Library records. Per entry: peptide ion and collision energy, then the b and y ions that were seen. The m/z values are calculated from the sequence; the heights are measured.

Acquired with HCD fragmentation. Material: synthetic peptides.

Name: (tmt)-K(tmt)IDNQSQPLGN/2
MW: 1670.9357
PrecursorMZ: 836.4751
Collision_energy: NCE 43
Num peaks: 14
133.06 44 y1
190.08 49 y2
303.17 37 y3
400.22 56 y4
529.32 98 b5(2+)
572.84 98 b6(2+)
587.43 100 b1
636.87 47 b7(2+)
700.51 16 b2
815.54 60 b3
929.58 33 b4
1057.64 21 b5
1144.67 16 b6
1272.73 7 b7

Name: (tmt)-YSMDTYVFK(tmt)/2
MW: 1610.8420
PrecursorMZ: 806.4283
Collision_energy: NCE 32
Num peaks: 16
376.28 53 y1
393.23 47 b1
480.27 26 b2
523.34 72 y2
611.31 14 b3
622.41 33 y3
726.33 100 b4
785.48 23 y4
827.38 29 b5
886.52 68 y5
990.44 49 b6
1001.55 21 y6
1089.51 50 b7
1132.59 14 y7
1219.62 40 y8
1236.58 21 b8

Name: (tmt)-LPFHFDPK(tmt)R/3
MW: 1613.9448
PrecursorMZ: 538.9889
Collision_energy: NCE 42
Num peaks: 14
175.12 28 y1
315.22 100 y3(2+)
343.25 35 b1
362.72 4 b4(2+)
440.31 5 b2
493.77 3 b6(2+)
514.80 5 y6(2+)
587.38 21 b3
629.43 14 y3
636.86 16 y8(2+)
720.92 2 b8(2+)
724.43 3 b4
891.52 1 y5
986.53 6 b6

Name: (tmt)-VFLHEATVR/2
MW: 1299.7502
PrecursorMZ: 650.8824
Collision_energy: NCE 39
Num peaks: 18
175.12 64 y1
274.19 10 y2
329.24 51 b1
356.69 2 y6(2+)
363.73 31 b4(2+)
375.24 6 y3
428.25 28 b5(2+)
446.27 31 y4
463.77 8 b6(2+)
476.31 75 b2
575.31 10 y5
589.39 100 b3
712.37 12 y6
726.45 13 b4
825.46 9 y7
855.49 11 b5
926.53 3 b6
972.53 17 y8

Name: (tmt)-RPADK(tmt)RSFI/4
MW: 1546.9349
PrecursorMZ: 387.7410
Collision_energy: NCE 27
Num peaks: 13
132.10 28 y1
193.64 78 b1(2+)
277.68 3 b3(2+)
279.17 8 y2
335.20 91 b4(2+)
342.89 9 b5(3+)
386.27 8 b1
394.92 8 b6(3+)
440.28 100 y5(2+)
472.95 12 b8(3+)
497.80 40 y6(2+)
533.32 14 y7(2+)
581.84 60 y8(2+)